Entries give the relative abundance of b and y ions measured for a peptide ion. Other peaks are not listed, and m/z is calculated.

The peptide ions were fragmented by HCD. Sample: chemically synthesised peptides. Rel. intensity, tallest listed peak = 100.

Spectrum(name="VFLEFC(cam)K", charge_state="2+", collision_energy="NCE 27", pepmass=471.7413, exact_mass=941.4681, peaks=[(147.113,2.0,"y1"),(247.144,30.0,"b2"),(307.143,12.0,"y2"),(348.673,3.0,"y5²⁺"),(360.228,2.0,"b3"),(422.207,4.0,"y6²⁺"),(454.212,20.0,"y3"),(583.254,26.0,"y4"),(696.339,100.0,"y5"),(843.407,34.0,"y6")])

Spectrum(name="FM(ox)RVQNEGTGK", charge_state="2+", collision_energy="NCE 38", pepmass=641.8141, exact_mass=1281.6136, peaks=[(147.113,42.0,"y1"),(204.134,100.0,"y2"),(305.182,30.0,"y3"),(362.203,43.0,"y4"),(451.212,11.0,"b3"),(491.246,15.0,"y5"),(494.762,10.0,"y9²⁺"),(550.281,5.0,"b4"),(605.289,12.0,"y6"),(678.339,10.0,"b5"),(733.348,4.0,"y7"),(792.382,6.0,"b6"),(832.416,11.0,"y8"),(921.425,12.0,"b7"),(978.446,5.0,"b8"),(988.517,21.0,"y9"),(1079.494,8.0,"b9")])

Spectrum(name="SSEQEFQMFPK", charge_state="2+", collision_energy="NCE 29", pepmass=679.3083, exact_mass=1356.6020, peaks=[(147.113,17.0,"y1"),(175.071,15.0,"b2"),(244.166,100.0,"y2"),(304.114,8.0,"b3"),(391.234,40.0,"y3"),(432.173,8.0,"b4"),(522.274,24.0,"y4"),(527.755,3.0,"y8²⁺"),(561.215,9.0,"b5"),(650.333,26.0,"y5"),(708.284,3.0,"b6"),(797.401,56.0,"y6"),(836.342,4.0,"b7"),(926.444,63.0,"y7"),(967.383,6.0,"b8"),(1054.503,43.0,"y8"),(1183.545,17.0,"y9")])

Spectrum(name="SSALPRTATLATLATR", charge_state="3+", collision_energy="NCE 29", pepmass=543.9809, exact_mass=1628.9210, peaks=[(175.071,15.0,"b2"),(175.119,6.0,"y1"),(230.648,2.0,"y4²⁺"),(246.108,22.0,"b3"),(276.167,5.0,"y2"),(281.171,3.0,"y5²⁺"),(347.204,27.0,"y3"),(359.193,7.0,"b4"),(443.243,4.0,"b9²⁺"),(460.288,21.0,"y4"),(499.785,2.0,"b10²⁺"),(535.304,2.0,"b11²⁺"),(561.336,38.0,"y5"),(587.849,1.0,"y11²⁺"),(632.373,29.0,"y6"),(636.375,100.0,"y12²⁺"),(692.917,22.0,"y13²⁺"),(728.436,58.0,"y14²⁺"),(745.457,5.0,"y7"),(771.952,6.0,"y15²⁺"),(784.431,3.0,"b8"),(846.504,2.0,"y8"),(885.479,12.0,"b9"),(998.563,6.0,"b10"),(1069.600,3.0,"b11"),(1170.648,1.0,"b12")])

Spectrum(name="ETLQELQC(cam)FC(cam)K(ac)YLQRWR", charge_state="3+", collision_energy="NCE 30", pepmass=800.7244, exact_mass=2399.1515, peaks=[(175.119,5.0,"y1"),(231.098,12.0,"b2"),(344.182,2.0,"b3"),(361.198,4.0,"y2"),(472.240,4.0,"b4"),(546.309,1.0,"y7²⁺"),(601.283,3.0,"b5"),(626.324,6.0,"y8²⁺"),(699.859,13.0,"y9²⁺"),(779.874,39.0,"y10²⁺"),(843.903,69.0,"y11²⁺"),(900.445,82.0,"y12²⁺"),(964.967,100.0,"y13²⁺"),(1020.487,29.0,"b15²⁺"),(1028.996,63.0,"y14²⁺"),(1085.538,28.0,"y15²⁺"),(1136.062,2.0,"y16²⁺")])

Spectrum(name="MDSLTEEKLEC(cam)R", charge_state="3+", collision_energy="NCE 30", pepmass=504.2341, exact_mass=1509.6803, peaks=[(175.119,6.0,"y1"),(247.075,26.0,"b2"),(334.107,7.0,"b3"),(335.150,18.0,"y2"),(353.189,3.0,"y5²⁺"),(417.711,7.0,"y6²⁺"),(464.192,18.0,"y3"),(482.232,7.0,"y7²⁺"),(524.255,4.0,"b9²⁺"),(532.756,48.0,"y8²⁺"),(577.276,31.0,"y4"),(589.298,17.0,"y9²⁺"),(632.814,81.0,"y10²⁺"),(690.327,100.0,"y11²⁺"),(705.371,21.0,"y5"),(834.414,22.0,"y6"),(963.456,16.0,"y7"),(1047.503,1.0,"b9"),(1064.504,19.0,"y8")])

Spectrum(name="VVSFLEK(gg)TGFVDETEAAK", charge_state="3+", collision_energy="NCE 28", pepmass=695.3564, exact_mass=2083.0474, peaks=[(147.113,22.0,"y1"),(199.144,59.0,"b2"),(218.150,12.0,"y2"),(286.176,15.0,"b3"),(289.187,14.0,"y3"),(519.277,23.0,"y5"),(648.320,20.0,"y6"),(675.371,6.0,"b6"),(705.349,35.0,"y12²⁺"),(763.347,71.0,"y7"),(769.870,24.0,"y13²⁺"),(826.412,45.0,"y14²⁺"),(862.415,42.0,"y8"),(899.947,18.0,"y15²⁺"),(917.509,11.0,"b7"),(943.463,100.0,"y16²⁺"),(1009.484,20.0,"y9"),(1066.505,62.0,"y10"),(1167.553,63.0,"y11"),(1409.691,13.0,"y12"),(1538.733,10.0,"y13")])

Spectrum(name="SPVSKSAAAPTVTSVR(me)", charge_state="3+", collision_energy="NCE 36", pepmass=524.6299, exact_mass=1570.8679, peaks=[(185.092,23.0,"b2"),(189.135,26.0,"y1"),(284.160,17.0,"b3"),(288.203,6.0,"y2"),(364.701,2.0,"b8²⁺"),(371.193,11.0,"b4"),(375.235,28.0,"y3"),(387.229,37.0,"y7²⁺"),(400.219,3.0,"b9²⁺"),(448.745,2.0,"b10²⁺"),(458.267,2.0,"y9²⁺"),(476.283,100.0,"y4"),(499.287,11.0,"b5"),(575.351,80.0,"y5"),(586.320,7.0,"b6"),(657.357,5.0,"b7"),(676.399,82.0,"y6"),(728.394,20.0,"b8"),(773.452,70.0,"y7"),(799.431,30.0,"b9"),(844.489,4.0,"y8"),(915.526,6.0,"y9"),(986.563,2.0,"y10"),(997.531,2.0,"b11"),(1073.595,6.0,"y11")])